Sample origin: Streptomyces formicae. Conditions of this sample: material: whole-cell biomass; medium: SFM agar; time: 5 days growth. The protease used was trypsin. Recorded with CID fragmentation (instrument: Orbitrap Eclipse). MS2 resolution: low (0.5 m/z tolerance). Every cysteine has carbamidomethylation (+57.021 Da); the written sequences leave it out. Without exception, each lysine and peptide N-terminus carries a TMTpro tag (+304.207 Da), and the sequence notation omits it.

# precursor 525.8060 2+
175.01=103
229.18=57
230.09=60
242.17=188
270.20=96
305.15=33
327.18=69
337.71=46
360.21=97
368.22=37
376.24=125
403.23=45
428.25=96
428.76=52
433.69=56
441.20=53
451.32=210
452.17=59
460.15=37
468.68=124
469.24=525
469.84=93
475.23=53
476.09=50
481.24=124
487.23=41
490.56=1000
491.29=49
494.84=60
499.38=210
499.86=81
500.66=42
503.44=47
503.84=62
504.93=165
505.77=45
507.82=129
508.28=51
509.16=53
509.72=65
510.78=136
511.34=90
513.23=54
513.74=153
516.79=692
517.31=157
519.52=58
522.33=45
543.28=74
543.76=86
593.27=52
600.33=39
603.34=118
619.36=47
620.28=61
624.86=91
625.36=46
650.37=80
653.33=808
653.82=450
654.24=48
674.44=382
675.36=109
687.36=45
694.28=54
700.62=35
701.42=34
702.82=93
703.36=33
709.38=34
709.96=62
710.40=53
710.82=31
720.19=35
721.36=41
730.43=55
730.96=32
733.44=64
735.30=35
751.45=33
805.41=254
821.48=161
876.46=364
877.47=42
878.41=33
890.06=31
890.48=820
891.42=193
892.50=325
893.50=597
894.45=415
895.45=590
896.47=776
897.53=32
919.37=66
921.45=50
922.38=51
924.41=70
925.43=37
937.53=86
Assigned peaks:
516.79 → precursor-H2O++
674.44 → b4
876.46 → b6
805.41 → b5
376.24 → b1
603.34 → b3
675.36 → y6
175.01 → y1
360.21 → y3-NH3
877.47 → b6 isotope
Proposed peptides: {"ANLAMAR": "99%"}
Chemical formula: C38[13C]7H80N12[15N]2O12S | Explained intensity: 16% | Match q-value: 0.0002 | Observed mass: 1049.597 Da | Order taken from the database: N2-L3